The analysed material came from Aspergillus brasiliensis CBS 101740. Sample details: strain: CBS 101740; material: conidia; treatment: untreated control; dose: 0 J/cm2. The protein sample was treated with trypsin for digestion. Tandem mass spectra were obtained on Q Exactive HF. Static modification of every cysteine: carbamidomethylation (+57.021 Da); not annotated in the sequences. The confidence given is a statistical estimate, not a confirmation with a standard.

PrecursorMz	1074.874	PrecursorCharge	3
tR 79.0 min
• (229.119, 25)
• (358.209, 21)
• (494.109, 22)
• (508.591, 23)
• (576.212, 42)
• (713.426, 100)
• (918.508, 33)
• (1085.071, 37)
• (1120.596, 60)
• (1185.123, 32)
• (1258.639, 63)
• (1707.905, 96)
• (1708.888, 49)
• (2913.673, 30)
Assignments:
* 713.426 = y7+
* 1707.905 = y16+
* 918.508 = y17++
* 1085.071 = y20++
* 1120.596 = y21++
* 1185.123 = y22++
* 1258.639 = y23++
* 576.212 = b5-H2O+
Top hit: ELM[Oxidation]M[Oxidation]GIFEAGFEKPSPIQEETIPVALTGR (very likely, 90%)
Backbone bonds with an ion: 7 of 28
From protein: RNA helicase (ASPBRDRAFT_112213, A0A1L9V395)
Position in protein: 1051-1079
Residues whose order the peaks leave open: E1-I6, G10-E12, P14-I22, P23-R29